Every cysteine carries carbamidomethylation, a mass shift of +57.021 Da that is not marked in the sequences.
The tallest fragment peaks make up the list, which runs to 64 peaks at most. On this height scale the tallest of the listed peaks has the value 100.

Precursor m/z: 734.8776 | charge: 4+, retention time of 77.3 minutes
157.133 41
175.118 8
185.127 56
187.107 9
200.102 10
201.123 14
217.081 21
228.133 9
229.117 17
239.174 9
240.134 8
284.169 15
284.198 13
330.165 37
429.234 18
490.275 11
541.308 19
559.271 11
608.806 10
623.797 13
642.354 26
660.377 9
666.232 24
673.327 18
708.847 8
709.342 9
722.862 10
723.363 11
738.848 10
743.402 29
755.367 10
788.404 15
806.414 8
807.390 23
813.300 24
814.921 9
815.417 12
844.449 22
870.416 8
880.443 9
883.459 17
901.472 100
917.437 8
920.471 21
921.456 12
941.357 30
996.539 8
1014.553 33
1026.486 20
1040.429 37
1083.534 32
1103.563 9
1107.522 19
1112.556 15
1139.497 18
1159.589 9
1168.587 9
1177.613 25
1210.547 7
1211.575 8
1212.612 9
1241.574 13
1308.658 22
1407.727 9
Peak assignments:
284.169: y2
541.308: y5
642.354: y6
743.402: y7
844.449: y8
901.472: y9
1014.553: y10
1177.613: y11
1308.658: y12
1407.727: y13
1112.556: y21²⁺
185.127: b2
284.198: b3
708.847: b14²⁺
814.921: b16²⁺
880.443: b17²⁺
883.459: y9-H2O
996.539: y10-H2O
1103.563: y21-H2O²⁺
806.414: b16-NH3²⁺
157.133: a2
200.102: int. AQ
201.123: int. SL
229.117: int. VE
330.165: int. VET
709.342: b14²⁺ 13C
815.417: b16²⁺ 13C
First choice: LAVETAQGLDGHSHLVMYLGTTTGSLHK
Estimated probability: 99%
Not ruled out: nothing close
PTMs: none
Elemental formula: C128H206N36O41S
Precursor error: -1.7 ppm
Matched intensity: 52%
Cleavages seen: 14 of 27
Source protein: Semaphorin-4A (SEMA4A, Q9H3S1)
Residues: 418-445
Protein's organism: Homo sapiens
Neutral mass: 2935.481 Da
Residues the ladder does not order: L1-A2, E4-Q7, G8-H14, G24-L26, H27-K28

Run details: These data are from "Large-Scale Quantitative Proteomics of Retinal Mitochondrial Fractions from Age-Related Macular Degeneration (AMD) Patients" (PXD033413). Organism(s): Homo sapiens. Cleaved with trypsin. Acquisition was done on Orbitrap Fusion Lumos.